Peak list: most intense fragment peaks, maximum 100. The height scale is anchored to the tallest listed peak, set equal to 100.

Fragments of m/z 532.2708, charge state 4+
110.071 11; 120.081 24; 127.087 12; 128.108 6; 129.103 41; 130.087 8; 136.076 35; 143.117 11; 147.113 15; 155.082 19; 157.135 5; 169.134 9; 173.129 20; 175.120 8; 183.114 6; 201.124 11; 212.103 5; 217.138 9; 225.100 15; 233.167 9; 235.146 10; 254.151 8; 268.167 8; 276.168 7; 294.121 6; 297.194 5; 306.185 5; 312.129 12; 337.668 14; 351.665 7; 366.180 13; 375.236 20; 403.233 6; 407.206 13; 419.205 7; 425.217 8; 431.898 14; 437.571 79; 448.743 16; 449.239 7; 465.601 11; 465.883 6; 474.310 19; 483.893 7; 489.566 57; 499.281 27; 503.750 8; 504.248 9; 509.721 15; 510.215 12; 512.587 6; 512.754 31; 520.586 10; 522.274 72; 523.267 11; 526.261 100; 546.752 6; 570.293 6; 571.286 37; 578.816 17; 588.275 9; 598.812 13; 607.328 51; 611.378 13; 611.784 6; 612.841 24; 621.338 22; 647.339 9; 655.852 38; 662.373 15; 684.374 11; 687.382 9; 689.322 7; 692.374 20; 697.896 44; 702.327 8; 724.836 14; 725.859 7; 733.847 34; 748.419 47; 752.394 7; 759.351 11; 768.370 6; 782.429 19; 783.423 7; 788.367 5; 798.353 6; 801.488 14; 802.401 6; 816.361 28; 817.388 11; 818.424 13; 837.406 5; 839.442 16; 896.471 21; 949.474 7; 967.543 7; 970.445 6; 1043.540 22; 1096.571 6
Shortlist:
1) SHSIYGGGGPGIFNGNHVVTR	high, 99%
Theoretical neutral mass: 2125.0453 Da
Precursor error: +4.1 ppm
Backbone bonds with an ion: 17 of 20
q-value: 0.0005
Protein: Methyl-coenzyme M reductase subunit beta (mcrB, Q6LWZ9)
Location: 363-383
Annotated peaks:
  175.12 y1 +R
  276.17 y2 +T
  375.24 y3 +V
  474.31 y4 +V
  306.19 y5^2+ +H
  782.43 y7 +GN
  896.47 y8 +N
  448.74 y8^2+
  1043.54 y9 +F
  522.27 y9^2+
  578.82 y10^2+ +I
  607.33 y11^2+ +G
  655.85 y12^2+ +P
  437.57 y12^3+
  684.37 y13^2+ +G
  225.10 b2 +SH
  312.13 b3 +S
  425.22 b4 +I
  588.28 b5 +Y
  702.33 b7 +GG
  351.67 b7^2+
  759.35 b8 +G
  816.36 b9 +G
  970.45 b11 +PG
  570.29 y10-NH3^2+
  598.81 y11-NH3^2+
  647.34 y12-NH3^2+
  294.12 b3-H2O
  407.21 b4-H2O
  798.35 b9-H2O
  788.37 a9
  212.10 internal GGP
  268.17 internal PGI
  110.07 H immonium
  120.08 F immonium
  136.08 Y immonium

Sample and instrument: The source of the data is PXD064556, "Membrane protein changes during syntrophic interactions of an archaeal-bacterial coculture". Species in the dataset: Nitratidesulfovibrio vulgaris str. Hildenborough and Methanococcus maripaludis S2. The digesting enzyme was trypsin. Tandem mass spectra were obtained on Orbitrap Exploris 480 by means of HCD fragmentation.